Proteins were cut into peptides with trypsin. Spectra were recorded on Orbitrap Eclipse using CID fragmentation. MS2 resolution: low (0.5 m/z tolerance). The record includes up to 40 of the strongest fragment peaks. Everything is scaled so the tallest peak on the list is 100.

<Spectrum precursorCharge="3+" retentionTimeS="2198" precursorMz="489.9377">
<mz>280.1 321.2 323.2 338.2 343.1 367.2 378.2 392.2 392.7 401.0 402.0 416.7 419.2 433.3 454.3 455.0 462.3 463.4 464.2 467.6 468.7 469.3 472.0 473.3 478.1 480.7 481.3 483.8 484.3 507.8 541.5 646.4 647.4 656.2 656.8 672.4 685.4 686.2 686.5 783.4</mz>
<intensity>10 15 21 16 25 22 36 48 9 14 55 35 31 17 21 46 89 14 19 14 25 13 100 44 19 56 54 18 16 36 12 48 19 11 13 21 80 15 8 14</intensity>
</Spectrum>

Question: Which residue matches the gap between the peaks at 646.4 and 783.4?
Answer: Delta = 137.0; match: histidine (H) (residue mass 137.1).

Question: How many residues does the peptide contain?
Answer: Number of residues: 11.

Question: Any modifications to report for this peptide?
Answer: Yes, it carries a TMTpro tag on the N-terminus.

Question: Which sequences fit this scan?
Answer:
- (tmtpro)-VNQHPDGGIAR	very high

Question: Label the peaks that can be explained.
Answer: y7+ 685.4 | b4++ 392.2 | b3+ 646.4 | y5+ 473.3 | y7++ 343.1 | p-H2O+++ 484.3 | y7+ isotope 686.2 | b4+ 783.4

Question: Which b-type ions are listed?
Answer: b3 and b4.

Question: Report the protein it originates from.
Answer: Probable allantoicase (alc, A0A291QJ86), residues 186 to 196.